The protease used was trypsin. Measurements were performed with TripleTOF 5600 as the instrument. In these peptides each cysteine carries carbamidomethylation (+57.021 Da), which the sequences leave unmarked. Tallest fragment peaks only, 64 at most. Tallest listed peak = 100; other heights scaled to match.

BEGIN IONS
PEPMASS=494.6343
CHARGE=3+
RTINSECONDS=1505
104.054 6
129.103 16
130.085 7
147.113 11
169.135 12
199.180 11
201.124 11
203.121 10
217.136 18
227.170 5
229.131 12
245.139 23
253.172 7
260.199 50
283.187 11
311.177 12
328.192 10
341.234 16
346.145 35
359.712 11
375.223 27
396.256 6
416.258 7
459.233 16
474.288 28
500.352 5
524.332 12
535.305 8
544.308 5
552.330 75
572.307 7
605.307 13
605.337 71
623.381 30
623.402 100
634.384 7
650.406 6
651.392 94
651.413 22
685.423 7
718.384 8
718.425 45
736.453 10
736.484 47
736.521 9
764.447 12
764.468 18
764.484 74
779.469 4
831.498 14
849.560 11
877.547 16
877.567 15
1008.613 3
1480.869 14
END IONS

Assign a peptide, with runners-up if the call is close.
ALRPGGVLLMVDIK
Assignment confidence: high, 99%

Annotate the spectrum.
y1 at 147.113, y2 at 260.199, y3 at 375.223, y4 at 474.288, y5 at 605.337, y6 at 718.425, y6²⁺ at 359.712, y7 at 831.498, y7²⁺ at 416.258, b3 at 341.234, b6 at 552.330, b7 at 651.392, b8 at 764.484, b9 at 877.567, b10 at 1008.613, y1-H2O at 129.103, y1-NH3 at 130.085, b6-NH3 at 535.305, b7-NH3 at 634.384, a6 at 524.332, a7 at 623.402, a8 at 736.484, internal-MVD at 346.145, internal-LMVD at 459.233, immonium M at 104.054

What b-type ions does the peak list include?
b3, b6, b7, b8, b9 and b10.

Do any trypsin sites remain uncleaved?
Zero missed sites.

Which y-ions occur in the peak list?
y1, y2, y3, y4, y5, y6 and y7.